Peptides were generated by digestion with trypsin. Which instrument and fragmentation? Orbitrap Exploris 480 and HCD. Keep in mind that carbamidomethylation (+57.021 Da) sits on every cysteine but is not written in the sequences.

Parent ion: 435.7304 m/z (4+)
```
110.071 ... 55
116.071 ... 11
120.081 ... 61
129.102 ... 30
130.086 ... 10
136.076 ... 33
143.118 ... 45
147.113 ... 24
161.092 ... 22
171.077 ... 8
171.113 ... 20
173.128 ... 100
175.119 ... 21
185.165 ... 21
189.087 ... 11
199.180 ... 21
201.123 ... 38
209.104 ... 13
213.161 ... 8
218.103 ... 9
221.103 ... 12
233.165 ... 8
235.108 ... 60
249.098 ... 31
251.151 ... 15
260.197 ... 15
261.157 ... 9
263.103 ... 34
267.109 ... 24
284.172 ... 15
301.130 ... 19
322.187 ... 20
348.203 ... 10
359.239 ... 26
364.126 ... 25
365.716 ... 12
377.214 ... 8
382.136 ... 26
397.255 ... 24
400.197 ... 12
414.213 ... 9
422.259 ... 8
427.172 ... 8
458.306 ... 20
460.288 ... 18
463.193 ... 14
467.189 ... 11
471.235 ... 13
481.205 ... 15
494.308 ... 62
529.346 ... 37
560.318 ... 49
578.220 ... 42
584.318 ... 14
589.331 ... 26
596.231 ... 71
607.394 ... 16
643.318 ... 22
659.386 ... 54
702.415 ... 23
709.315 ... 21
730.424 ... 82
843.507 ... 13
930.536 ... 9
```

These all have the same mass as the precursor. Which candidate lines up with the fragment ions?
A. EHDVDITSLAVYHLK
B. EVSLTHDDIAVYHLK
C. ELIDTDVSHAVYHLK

Choose A, EHDVDITSLAVYHLK. Matched b and y ion counts: 15 for A, 9 for B and 7 for C.

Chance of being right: 99%
Fragment ions:
* 110.071 = immonium H
* 129.102 = y1-H2O
* 130.086 = y1-NH3
* 136.076 = immonium Y
* 143.118 = AV-CO internal
* 147.113 = y1
* 161.092 = TS-CO internal
* 171.077 = TS-H2O internal
* 171.113 = AV internal
* 173.128 = SL-CO internal
* 189.087 = TS internal
* 201.123 = SL internal
* 249.098 = b2-H2O
* 251.151 = HL internal
* 260.197 = y2
* 267.109 = b2
* 301.130 = YH internal
* 364.126 = b3-H2O
* 365.716 = y6(2+)
* 382.136 = b3
* 397.255 = y3
* 400.197 = VYH internal
* 414.213 = YHL internal
* 422.259 = y7(2+)
* 463.193 = b4-H2O
* 467.189 = HDVD internal
* 471.235 = AVYH internal
* 481.205 = b4
* 560.318 = y4
* 578.220 = b5-H2O
* 596.231 = b5
* 659.386 = y5
* 709.315 = b6
* 730.424 = y6
* 843.507 = y7
* 930.536 = y8